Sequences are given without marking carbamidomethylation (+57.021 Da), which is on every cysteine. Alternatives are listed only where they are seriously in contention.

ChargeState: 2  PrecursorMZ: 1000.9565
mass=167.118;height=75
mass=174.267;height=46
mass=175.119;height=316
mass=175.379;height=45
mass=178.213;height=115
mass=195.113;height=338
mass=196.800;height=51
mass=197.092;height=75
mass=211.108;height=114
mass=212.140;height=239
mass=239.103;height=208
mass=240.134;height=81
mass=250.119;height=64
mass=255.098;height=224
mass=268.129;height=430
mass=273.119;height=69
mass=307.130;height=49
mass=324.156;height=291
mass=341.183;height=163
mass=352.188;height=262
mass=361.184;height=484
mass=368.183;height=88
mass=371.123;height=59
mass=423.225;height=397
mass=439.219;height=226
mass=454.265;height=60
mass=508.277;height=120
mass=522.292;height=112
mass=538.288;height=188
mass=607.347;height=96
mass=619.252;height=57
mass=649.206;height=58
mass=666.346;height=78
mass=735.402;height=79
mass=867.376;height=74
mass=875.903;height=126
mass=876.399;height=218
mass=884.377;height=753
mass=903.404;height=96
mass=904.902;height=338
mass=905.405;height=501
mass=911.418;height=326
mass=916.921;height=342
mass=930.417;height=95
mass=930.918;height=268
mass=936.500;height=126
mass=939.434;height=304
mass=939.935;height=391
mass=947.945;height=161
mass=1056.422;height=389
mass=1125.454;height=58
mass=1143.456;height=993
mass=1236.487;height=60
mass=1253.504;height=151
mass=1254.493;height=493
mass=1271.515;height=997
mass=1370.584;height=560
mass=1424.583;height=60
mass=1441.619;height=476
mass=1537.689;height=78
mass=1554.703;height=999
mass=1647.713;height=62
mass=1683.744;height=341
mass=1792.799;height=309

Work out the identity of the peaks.
ion	m/z
y1 +R	175.12
y3 +AD	361.18
y8	884.38
y10 +GN(deam)	1056.42
y11 +S	1143.46
y12 +Q	1271.52
y13 +V	1370.58
y14 +A	1441.62
y15 +L	1554.70
y16 +E	1683.74
y2-17	273.12
y11-18	1125.45
y12-18	1253.50
y12-17	1254.49
y14-17	1424.58
y15-17	1537.69

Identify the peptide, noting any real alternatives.
(ac)-M(ox)KELAVQSGN(deam)GTYSDADR
ID confidence: fairly high

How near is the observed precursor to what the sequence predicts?
Calculated m/z 1000.9469 implies an error of +9.6 ppm.

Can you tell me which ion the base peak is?
m/z 1554.703: y15, the last 15 residues (LAVQSGNGTYSDADR), charge 1+.

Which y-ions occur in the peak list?
y1, y3, y8, y10, y11, y12, y13, y14, y15 and y16.